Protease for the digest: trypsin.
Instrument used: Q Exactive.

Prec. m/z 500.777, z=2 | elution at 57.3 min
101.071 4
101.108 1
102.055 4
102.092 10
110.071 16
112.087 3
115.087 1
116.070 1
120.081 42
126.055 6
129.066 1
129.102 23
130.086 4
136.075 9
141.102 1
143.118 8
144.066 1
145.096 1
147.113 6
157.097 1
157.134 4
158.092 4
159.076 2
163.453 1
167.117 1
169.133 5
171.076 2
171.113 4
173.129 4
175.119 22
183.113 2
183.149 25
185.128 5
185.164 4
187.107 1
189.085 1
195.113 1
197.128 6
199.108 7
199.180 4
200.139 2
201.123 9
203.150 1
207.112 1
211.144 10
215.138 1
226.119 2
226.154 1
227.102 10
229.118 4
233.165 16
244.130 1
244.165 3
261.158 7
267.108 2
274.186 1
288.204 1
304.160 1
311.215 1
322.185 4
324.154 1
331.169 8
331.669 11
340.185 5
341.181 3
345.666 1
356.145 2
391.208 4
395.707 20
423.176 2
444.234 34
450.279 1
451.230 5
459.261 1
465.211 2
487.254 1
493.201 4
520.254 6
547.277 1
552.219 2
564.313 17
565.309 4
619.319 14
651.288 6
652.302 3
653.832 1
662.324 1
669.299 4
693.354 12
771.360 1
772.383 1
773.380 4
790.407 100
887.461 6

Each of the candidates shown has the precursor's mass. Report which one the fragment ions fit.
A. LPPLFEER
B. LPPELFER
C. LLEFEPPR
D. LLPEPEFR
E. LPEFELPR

B, LPPELFER. Count the b and y ions that match: 8 for A, 10 for B, 3 for C, 5 for D and 8 for E.

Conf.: 99%
Assigned peaks: y6+ (790.407); F immonium (120.081); y7++ (444.234); a2+ (183.149); y1+ (175.119); y6++ (395.707); y4+ (564.313); int LF-CO (233.165); y5+ (693.354); b2+ (211.144); int PE (227.102); int PE-CO (199.108); int LF (261.158); y7+ (887.461); y3+ (451.230); int PEL (340.185); y1-NH3+ (158.092); y6-NH3+ (773.380); E immonium (102.055); R-NH3 immonium (112.087); int PP (195.113); int PPE (324.154); int PELF (487.254); y2+ (304.160); int PP-CO (167.117)